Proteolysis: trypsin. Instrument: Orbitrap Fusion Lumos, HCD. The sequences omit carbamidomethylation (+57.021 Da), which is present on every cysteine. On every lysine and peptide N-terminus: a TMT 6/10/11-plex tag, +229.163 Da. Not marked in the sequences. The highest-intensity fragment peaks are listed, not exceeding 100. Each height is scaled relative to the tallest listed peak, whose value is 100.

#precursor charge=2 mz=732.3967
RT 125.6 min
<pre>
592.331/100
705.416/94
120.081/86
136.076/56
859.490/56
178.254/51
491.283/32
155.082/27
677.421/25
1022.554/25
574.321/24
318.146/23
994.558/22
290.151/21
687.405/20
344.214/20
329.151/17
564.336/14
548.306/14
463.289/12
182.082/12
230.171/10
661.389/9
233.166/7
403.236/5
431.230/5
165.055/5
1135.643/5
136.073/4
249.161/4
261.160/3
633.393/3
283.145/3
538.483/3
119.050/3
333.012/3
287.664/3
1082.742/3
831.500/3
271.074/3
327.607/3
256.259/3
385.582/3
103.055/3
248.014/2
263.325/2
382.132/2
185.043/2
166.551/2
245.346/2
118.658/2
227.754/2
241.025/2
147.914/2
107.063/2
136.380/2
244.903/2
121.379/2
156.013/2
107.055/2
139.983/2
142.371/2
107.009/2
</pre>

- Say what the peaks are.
  182.082 (y1 +Y) | 329.151 (y2 +F) | 344.214 (b1 +N) | 491.283 (b2 +F) | 592.331 (b3 +T) | 705.416 (b4 +I) | 859.490 (b6 +PG) | 1022.554 (b7 +Y) | 1135.643 (b8 +I) | 574.321 (b3-H2O) | 687.405 (b4-H2O) | 463.289 (a2) | 564.336 (a3) | 677.421 (a4) | 831.500 (a6) | 994.558 (a7) | 155.082 (PG internal) | 233.166 (IF-CO internal) | 261.160 (IF internal) | 318.146 (PGY internal) | 431.230 (IPGY internal) | 120.081 (Imm-F) | 136.076 (Imm-Y) | 230.171 (intact tag)

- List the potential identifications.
  NFTIPGYIFY, very high, 99%

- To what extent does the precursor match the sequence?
  The calculated value is m/z 732.3922, and the resulting error is +6.1 ppm.

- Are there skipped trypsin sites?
  Zero.

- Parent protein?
  Uncharacterized protein (Dhaf_1524, B8FP51), residues 351 to 360.

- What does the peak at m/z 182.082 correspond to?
  The m/z 182.082 peak is y1, meaning the last residue (Y), charge 1+.